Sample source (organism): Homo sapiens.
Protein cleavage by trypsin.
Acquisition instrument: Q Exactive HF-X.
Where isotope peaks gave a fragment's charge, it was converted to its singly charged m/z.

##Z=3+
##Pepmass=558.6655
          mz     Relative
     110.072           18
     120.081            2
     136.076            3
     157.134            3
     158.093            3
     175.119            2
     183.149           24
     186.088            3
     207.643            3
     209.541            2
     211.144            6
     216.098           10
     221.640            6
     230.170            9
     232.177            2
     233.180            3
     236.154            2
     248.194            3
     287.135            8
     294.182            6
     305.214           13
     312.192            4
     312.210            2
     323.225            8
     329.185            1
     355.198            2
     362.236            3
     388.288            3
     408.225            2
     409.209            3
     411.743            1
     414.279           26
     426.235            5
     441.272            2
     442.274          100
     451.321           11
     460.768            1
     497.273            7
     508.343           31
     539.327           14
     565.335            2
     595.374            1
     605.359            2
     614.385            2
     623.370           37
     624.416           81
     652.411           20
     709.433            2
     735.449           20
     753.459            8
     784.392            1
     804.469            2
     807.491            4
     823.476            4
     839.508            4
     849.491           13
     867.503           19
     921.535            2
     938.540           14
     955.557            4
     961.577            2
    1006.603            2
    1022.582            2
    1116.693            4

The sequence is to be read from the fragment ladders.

The 3+ precursor at m/z 558.6655 corresponds to a neutral mass of 1672.975 Da.

The y series is read from the C-terminus and starts from water plus a proton (19.018):
y1 451.321: +432.303 = K(+304.21)
y2 508.343: +57.022 = G
y3 623.370: +115.027 = D
y5 807.491: +184.121 = maybe A + L/I; order not shown
y6 921.535: +114.044 = N
y7 1022.582: +101.047 = T
How far from the last y ion to MH+? 651.40 = unidentified residues

Stepping through the b ions from the N-terminus, beginning from a proton (1.007):
b1 442.274: +441.267 = H with the terminal +304.21
b2 539.327: +97.053 = P
b3 652.411: +113.084 = L/I
b4 753.459: +101.048 = T
b5 867.503: +114.044 = N
b6 938.540: +71.037 = A

From b 938.540, y 623.370 and the neutral mass: 113.08 = L/I

Peptide matched to the spectrum: [TMTpro]-HPITNAIDGK[TMTpro], computed mass 1672.976 Da. The steps do not tell L from I, so the letters chosen there are not shown by the ladders.

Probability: 99%
Fragment assignments: 110.072 immonium H; 158.093 internal-NA-CO; 183.149 internal-PI-CO; 186.088 internal-NA; 211.144 internal-PI; 216.098 internal-TN; 221.640 b1++; 287.135 internal-TNA; 305.214 tag ion; 312.192 y3++; 329.185 internal-ITN; 414.279 a1; 426.235 internal-PITN; 442.274 b1; 451.321 y1; 460.768 b6-H2O++; 497.273 internal-PITNA; 508.343 y2; 539.327 b2; 605.359 y3-H2O; 623.370 y3; 624.416 a3; 652.411 b3; 735.449 b4-H2O; 753.459 b4; 807.491 y5; 839.508 a5; 849.491 b5-H2O; 867.503 b5; 921.535 y6; 938.540 b6; 1022.582 y7